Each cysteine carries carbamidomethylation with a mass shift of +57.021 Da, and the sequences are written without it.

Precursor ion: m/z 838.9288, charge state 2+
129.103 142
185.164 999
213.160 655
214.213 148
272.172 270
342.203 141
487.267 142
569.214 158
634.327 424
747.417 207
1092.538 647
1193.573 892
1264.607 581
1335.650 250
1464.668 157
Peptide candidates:
1. LVEAATSEEIFTNPR [0.99]
Mass error: +0.8 ppm | Share of listed intensity explained: 92% | Cleavages seen: 9 of 14 | Neutral mass: 1675.843 Da | Order taken from the database: L1-V2, S7-E9, T12-N13, P14-R15
Peak labels: 185.16 (a2) | 213.16 (b2) | 272.17 (y2) | 342.20 (b3) | 487.27 (y4) | 634.33 (y5) | 747.42 (y6) | 1092.54 (y9) | 1193.57 (y10) | 1264.61 (y11) | 1335.65 (y12) | 1464.67 (y13)

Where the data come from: The sample was taken from Microbacterium sp. Sample details: strain: HG3. Protease for the digest: trypsin. The peptides were measured on Q Exactive HF.